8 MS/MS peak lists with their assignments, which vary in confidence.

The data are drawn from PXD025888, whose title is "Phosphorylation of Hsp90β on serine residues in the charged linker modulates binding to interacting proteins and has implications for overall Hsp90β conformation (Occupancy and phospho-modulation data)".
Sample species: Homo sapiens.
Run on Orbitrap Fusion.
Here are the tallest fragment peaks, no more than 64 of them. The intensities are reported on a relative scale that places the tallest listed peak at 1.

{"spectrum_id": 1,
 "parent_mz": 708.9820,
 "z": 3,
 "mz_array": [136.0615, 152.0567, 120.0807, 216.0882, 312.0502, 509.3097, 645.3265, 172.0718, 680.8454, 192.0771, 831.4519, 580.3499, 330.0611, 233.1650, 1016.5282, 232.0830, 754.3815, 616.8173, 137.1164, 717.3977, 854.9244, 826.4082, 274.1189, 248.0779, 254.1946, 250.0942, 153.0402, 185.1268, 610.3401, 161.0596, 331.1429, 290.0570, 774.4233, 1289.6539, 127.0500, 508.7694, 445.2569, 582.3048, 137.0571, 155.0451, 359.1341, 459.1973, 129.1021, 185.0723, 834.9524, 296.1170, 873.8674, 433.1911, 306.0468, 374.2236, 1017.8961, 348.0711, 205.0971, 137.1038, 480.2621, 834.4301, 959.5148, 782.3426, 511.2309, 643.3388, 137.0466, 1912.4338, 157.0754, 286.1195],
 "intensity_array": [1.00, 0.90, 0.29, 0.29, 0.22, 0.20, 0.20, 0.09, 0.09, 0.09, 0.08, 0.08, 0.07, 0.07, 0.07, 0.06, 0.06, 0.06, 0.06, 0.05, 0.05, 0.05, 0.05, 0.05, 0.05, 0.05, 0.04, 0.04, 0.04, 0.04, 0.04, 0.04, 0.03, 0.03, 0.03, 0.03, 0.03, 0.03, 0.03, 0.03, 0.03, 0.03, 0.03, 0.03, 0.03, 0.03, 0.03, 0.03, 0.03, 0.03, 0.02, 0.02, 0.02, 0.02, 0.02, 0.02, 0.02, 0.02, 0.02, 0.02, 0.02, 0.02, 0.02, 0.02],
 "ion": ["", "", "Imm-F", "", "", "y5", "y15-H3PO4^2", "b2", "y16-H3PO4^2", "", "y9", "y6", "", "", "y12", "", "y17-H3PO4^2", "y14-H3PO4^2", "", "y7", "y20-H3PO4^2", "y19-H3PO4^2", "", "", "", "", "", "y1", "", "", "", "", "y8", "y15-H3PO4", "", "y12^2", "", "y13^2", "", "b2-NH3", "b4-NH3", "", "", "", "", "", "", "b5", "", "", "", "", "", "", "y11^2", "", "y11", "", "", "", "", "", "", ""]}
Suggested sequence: GNFGGSFAGS[Phospho]FGGAGGHAPGVAR[Label:13C(6)15N(4)]
Certainty: very strong, 99%
Runners-up: none found
Elemental formula: C83[13C]6H128N25[15N]4O30P
Protein match: Heterogeneous nuclear ribonucleoprotein M (HNRNPM, P52272)

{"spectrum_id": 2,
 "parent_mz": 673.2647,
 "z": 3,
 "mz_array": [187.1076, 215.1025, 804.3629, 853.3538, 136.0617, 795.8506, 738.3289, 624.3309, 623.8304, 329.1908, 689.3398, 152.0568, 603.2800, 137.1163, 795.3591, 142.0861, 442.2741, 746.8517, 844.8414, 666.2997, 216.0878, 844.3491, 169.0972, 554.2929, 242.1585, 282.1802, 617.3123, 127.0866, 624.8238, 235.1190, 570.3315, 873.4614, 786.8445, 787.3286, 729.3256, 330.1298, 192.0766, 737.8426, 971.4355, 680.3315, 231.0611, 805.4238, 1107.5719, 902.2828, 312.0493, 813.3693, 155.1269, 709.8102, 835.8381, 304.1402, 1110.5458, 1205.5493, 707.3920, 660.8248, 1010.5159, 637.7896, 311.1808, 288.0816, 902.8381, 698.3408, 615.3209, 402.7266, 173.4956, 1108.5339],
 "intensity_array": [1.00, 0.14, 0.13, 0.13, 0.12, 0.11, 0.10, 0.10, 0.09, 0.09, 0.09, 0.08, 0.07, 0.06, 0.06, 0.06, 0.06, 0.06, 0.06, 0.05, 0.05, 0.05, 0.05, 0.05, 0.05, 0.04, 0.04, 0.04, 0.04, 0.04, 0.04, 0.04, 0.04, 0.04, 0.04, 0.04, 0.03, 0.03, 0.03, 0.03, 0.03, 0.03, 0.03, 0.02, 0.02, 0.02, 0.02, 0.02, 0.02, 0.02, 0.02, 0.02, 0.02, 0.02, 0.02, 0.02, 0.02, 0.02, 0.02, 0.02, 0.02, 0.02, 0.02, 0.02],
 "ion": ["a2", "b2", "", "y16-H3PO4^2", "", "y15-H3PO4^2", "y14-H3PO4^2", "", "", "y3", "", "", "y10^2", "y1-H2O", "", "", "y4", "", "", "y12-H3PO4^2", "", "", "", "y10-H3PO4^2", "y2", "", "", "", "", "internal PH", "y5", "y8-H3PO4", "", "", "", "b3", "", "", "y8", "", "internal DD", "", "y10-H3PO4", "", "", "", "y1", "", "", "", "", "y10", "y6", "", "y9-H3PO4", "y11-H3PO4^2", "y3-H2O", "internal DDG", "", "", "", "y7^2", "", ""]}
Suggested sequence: DVDDGSGS[Phospho]PHS[Phospho]PHQLSSK[Label:13C(6)15N(2)]
Certainty: very strong, 98%
Runners-up: none found
Elemental formula: C69[13C]6H118N22[15N]2O37P2
Protein match: Serine/threonine-protein kinase WNK1 (WNK1, Q9H4A3)

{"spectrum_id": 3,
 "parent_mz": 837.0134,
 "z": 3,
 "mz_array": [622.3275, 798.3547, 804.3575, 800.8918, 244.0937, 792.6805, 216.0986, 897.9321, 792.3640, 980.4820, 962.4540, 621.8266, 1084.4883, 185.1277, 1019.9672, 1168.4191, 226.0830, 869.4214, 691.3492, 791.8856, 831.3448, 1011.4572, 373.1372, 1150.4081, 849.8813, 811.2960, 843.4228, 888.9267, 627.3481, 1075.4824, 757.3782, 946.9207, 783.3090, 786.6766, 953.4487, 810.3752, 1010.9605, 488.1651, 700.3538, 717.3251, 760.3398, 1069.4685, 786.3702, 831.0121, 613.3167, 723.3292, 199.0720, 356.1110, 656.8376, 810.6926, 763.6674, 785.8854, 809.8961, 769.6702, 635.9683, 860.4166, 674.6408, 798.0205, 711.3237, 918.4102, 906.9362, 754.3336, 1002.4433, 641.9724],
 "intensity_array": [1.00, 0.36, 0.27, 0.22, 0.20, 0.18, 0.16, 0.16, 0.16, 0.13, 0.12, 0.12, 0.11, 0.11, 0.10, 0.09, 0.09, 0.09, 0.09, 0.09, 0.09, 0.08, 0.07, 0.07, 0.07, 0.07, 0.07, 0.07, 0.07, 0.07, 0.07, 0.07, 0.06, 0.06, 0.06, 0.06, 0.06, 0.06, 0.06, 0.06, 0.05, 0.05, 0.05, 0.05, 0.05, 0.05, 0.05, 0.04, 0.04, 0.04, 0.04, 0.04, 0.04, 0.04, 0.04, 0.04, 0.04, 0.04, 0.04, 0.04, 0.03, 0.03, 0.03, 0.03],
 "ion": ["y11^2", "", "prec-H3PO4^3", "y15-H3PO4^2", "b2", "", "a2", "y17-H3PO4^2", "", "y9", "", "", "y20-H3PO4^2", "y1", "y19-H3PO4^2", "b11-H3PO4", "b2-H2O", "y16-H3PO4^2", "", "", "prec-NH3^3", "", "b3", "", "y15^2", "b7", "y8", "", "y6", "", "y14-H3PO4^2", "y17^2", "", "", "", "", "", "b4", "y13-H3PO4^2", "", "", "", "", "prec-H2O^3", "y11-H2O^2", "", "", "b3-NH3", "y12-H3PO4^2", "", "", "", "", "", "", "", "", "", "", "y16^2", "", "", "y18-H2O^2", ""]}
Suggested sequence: NEEDEGHSNSS[Phospho]PR[Label:13C(6)15N(4)]HSEAATAQR[Label:13C(6)15N(4)]
Certainty: strong, 95%
Runners-up: none found
Elemental formula: C81[13C]12H146N27[15N]8O44P
Protein match: Heterogeneous nuclear ribonucleoprotein D0 (HNRNPD, Q14103)

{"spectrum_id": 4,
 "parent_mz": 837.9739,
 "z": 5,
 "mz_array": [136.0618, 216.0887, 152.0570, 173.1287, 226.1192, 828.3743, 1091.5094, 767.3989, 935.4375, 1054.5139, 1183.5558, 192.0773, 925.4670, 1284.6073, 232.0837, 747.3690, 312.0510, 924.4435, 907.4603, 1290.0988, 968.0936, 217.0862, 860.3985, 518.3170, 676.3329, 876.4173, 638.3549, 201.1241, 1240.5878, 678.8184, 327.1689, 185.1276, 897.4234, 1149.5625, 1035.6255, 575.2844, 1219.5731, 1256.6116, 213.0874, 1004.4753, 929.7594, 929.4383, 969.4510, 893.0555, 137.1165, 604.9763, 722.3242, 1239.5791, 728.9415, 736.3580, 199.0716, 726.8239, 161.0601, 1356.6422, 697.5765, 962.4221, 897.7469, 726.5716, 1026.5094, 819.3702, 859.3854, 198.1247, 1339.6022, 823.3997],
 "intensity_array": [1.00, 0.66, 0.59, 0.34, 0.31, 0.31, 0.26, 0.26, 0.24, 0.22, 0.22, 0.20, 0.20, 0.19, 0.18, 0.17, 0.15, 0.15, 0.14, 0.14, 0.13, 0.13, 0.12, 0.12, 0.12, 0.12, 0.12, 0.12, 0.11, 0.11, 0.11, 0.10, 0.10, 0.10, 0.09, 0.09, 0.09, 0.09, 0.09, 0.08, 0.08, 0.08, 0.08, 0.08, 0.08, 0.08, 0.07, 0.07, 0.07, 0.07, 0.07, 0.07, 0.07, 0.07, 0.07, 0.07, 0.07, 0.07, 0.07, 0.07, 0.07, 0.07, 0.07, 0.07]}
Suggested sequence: none found

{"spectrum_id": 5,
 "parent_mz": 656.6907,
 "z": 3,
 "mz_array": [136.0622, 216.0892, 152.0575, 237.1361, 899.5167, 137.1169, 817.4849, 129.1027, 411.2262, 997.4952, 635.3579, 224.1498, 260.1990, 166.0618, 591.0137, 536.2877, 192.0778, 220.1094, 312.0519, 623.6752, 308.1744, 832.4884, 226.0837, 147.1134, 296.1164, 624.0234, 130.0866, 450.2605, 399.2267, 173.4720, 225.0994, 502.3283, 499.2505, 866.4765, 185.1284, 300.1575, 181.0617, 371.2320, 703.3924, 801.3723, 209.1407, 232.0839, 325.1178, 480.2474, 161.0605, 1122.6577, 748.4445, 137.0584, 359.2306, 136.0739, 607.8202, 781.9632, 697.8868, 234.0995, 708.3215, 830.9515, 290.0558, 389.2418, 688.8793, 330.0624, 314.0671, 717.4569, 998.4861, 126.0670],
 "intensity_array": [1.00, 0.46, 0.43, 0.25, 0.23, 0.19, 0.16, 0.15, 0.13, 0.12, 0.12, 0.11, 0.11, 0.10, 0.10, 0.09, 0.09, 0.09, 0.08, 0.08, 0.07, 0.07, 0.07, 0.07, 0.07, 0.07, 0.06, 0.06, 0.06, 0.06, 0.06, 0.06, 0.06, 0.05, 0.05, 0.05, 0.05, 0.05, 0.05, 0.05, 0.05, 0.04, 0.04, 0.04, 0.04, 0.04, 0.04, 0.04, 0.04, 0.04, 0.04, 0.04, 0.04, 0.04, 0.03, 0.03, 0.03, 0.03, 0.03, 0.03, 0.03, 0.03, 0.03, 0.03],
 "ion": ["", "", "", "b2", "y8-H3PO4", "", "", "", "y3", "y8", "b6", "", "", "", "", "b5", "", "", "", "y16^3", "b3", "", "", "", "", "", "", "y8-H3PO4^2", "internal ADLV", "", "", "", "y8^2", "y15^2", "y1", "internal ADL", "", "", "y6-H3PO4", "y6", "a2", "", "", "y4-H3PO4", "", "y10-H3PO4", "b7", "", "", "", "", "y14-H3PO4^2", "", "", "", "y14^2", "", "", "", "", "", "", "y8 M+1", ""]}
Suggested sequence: VHADLVISK[Label:13C(6)15N(2)]PVSK[Label:13C(6)15N(2)]S[Phospho]PER[Label:13C(6)15N(4)]
Certainty: strong, 95%
Runners-up: none found
Elemental formula: C64[13C]18H141N16[15N]8O28P
Protein match: AT-rich interactive domain-containing protein 4B (ARID4B, Q4LE39)

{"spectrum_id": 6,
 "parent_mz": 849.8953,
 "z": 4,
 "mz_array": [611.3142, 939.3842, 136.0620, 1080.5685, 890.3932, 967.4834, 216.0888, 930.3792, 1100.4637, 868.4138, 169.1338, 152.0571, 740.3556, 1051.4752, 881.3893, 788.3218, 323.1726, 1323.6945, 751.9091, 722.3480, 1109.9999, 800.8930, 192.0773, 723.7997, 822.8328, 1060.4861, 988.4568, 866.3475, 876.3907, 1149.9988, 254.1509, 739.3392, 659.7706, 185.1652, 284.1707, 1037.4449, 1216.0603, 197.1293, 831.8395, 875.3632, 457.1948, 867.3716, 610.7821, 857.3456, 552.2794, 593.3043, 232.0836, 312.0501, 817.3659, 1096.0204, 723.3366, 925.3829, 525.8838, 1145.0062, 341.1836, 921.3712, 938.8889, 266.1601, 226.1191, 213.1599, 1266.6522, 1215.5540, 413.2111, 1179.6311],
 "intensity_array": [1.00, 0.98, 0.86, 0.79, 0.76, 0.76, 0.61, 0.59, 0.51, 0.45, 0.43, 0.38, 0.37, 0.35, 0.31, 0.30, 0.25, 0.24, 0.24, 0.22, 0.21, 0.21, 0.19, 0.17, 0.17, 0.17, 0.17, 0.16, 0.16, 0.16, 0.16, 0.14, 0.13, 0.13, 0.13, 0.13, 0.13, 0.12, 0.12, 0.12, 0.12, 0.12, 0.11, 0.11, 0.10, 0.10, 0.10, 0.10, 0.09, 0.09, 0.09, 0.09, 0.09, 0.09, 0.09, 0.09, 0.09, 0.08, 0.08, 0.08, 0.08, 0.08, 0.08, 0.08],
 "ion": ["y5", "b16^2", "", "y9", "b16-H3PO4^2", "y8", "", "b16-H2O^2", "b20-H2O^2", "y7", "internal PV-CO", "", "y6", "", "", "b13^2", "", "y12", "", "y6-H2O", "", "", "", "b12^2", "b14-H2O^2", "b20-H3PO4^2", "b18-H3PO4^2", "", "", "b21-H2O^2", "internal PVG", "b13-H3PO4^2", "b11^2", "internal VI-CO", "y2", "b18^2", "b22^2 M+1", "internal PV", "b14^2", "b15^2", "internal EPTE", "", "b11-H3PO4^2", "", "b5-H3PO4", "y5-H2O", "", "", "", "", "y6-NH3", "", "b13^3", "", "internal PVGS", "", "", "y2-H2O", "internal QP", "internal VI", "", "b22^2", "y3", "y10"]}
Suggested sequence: TR[Label:13C(6)15N(4)]S[Phospho]QSSER[Label:13C(6)15N(4)]GNDQESSQPVGSVIVQEPTEEK[Label:13C(6)15N(2)]
Certainty: weak, 40%
Runners-up: TR[Label:13C(6)15N(4)]SQS[Phospho]SER[Label:13C(6)15N(4)]GNDQESSQPVGSVIVQEPTEEK[Label:13C(6)15N(2)] [very weak, 35%]; TR[Label:13C(6)15N(4)]SQSS[Phospho]ER[Label:13C(6)15N(4)]GNDQESSQPVGSVIVQEPTEEK[Label:13C(6)15N(2)] [very weak, 20%]
Protein match: Putative G antigen family E member 3 (PAGE2B, Q5JRK9)

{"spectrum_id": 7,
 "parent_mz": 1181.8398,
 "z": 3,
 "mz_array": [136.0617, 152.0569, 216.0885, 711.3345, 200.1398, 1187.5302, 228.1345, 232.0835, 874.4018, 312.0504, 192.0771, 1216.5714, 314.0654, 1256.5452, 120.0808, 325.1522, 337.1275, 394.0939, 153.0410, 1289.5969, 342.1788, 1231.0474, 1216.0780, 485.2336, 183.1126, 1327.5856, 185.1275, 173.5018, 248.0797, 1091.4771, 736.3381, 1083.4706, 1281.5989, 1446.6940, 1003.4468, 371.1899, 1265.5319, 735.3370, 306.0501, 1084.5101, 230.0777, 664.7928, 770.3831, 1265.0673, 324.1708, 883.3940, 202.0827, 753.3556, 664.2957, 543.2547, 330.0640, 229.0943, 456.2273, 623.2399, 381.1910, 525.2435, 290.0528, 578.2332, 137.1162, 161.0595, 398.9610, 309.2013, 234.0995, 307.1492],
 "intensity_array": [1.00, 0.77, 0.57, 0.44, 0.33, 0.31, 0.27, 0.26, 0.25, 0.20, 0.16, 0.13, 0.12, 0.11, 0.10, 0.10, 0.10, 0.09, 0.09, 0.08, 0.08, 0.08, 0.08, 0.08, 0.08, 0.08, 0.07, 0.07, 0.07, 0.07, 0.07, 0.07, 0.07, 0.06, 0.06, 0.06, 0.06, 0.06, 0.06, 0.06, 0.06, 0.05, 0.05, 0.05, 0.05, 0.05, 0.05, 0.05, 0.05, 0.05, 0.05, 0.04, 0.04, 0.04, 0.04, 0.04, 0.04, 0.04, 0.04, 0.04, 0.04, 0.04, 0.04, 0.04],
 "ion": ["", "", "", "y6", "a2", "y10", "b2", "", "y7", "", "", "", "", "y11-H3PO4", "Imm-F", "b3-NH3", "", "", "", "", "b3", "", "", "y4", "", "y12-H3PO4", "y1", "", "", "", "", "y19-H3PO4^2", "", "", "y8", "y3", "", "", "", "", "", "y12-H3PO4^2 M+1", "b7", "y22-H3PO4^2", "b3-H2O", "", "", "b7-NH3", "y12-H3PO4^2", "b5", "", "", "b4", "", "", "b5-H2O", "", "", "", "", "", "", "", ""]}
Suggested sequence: NLNNSNLFS[Phospho]PVNR[Label:13C(6)15N(4)]DSENLAS[Phospho]PSEYPENGER[Label:13C(6)15N(4)]
Certainty: moderate, 80%
Runners-up: NLNNSNLFSPVNR[Label:13C(6)15N(4)]DS[Phospho]ENLAS[Phospho]PSEYPENGER[Label:13C(6)15N(4)] [very weak, 15%]
Protein match: Nuclear pore complex protein Nup98-Nup96 (NUP98, P52948)

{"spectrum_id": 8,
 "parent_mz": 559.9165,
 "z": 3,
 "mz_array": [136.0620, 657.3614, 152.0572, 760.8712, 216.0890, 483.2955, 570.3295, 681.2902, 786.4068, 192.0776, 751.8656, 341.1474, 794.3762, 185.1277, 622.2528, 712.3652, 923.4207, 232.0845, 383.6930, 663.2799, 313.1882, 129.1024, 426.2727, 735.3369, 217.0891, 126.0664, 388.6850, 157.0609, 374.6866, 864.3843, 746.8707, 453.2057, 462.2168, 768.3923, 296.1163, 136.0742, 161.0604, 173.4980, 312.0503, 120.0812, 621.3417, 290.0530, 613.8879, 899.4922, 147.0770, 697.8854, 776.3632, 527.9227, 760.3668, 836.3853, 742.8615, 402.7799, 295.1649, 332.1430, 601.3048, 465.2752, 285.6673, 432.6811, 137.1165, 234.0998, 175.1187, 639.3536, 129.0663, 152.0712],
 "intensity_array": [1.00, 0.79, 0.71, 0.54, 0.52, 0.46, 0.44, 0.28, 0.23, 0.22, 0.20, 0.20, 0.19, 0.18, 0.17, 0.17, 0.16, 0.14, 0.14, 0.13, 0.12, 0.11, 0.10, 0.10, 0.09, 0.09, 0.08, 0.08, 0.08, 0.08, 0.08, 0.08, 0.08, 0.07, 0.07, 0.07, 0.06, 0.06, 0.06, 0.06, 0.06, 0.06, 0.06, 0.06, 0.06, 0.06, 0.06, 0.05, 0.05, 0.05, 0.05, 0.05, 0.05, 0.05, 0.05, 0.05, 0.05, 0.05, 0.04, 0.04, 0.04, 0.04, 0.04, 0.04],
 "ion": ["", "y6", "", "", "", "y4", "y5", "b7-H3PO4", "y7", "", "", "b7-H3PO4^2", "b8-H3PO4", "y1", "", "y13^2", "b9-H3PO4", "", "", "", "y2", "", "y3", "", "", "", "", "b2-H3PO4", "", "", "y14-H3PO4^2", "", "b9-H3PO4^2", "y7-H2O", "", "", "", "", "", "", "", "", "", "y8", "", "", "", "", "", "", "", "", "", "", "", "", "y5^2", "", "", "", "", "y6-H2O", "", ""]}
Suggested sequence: SS[Phospho]GGR[Label:13C(6)15N(4)]EDLESSGLQR[Label:13C(6)15N(4)]
Certainty: moderate, 70%
Runners-up: S[Phospho]SGGR[Label:13C(6)15N(4)]EDLESSGLQR[Label:13C(6)15N(4)] [very weak, 25%]
Protein match: Jupiter microtubule associated homolog 1 (JPT1, Q9UK76)